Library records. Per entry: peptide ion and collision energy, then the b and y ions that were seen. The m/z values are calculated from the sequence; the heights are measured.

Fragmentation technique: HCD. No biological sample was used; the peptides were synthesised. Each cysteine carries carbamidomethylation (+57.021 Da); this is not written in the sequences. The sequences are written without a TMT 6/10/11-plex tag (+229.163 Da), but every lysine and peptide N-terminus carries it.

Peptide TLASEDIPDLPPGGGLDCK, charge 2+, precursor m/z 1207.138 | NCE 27
(331.218 | 9) = b1
(376.276 | 8) = y1
(444.302 | 12) = b2
(515.339 | 16) = b3
(536.306 | 38) = y2
(565.297 | 3) = y9^2
(602.371 | 8) = b4
(651.333 | 7) = y3
(731.414 | 11) = b5
(821.439 | 5) = y5
(846.441 | 81) = b6
(878.460 | 5) = y6
(935.482 | 6) = y7
(959.525 | 100) = b7
(1032.535 | 16) = y8
(1056.578 | 2) = b8
(1129.587 | 87) = y9
(1171.604 | 43) = b9
(1242.671 | 32) = y10
(1284.688 | 45) = b10
(1357.698 | 2) = y11
(1381.741 | 3) = b11
(1454.751 | 30) = y12
(1567.835 | 6) = y13
(1682.862 | 3) = y14

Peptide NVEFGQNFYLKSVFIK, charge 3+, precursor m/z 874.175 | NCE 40
(344.213 | 96) = b1
(376.276 | 95) = y1
(443.282 | 50) = b2
(489.360 | 39) = y2
(572.324 | 100) = b3
(590.397 | 15) = y6^2
(636.428 | 58) = y3
(646.939 | 12) = y7^2
(719.393 | 39) = b4
(728.471 | 12) = y8^2
(735.497 | 22) = y4
(776.414 | 24) = b5
(802.005 | 9) = y9^2
(822.529 | 53) = y5
(859.026 | 5) = y10^2
(899.998 | 23) = b11^2
(904.473 | 37) = b6
(923.056 | 2) = y11^2
(943.514 | 19) = b12^2
(951.566 | 8) = y12^2
(993.048 | 9) = b13^2
(1018.516 | 46) = b7
(1025.100 | 6) = y13^2
(1066.583 | 10) = b14^2
(1089.622 | 7) = y14^2
(1123.125 | 2) = b15^2
(1139.156 | 3) = y15^2
(1165.584 | 30) = b8
(1179.786 | 18) = y6
(1292.871 | 12) = y7
(1328.647 | 19) = b9
(1441.731 | 11) = b10
(1455.934 | 5) = y8
(1603.002 | 2) = y9
(1717.045 | 2) = y10

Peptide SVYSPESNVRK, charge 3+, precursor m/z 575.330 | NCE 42
(266.692 | 3) = y2^2
(316.226 | 11) = y3^2
(317.202 | 79) = b1
(373.248 | 5) = y4^2
(376.276 | 88) = y1
(416.271 | 91) = b2
(416.764 | 97) = y5^2
(529.811 | 34) = y7^2
(532.377 | 4) = y2
(573.327 | 34) = y8^2
(579.334 | 74) = b3
(631.445 | 2) = y3
(654.859 | 35) = y9^2
(666.366 | 100) = b4
(674.857 | 9) = b10^2
(704.393 | 20) = y10^2
(763.419 | 2) = b5
(832.520 | 8) = y5
(892.461 | 20) = b6
(979.493 | 5) = b7
(1058.616 | 32) = y7
(1093.536 | 5) = b8
(1145.648 | 18) = y8
(1192.605 | 2) = b9
(1308.711 | 12) = y9
(1407.779 | 2) = y10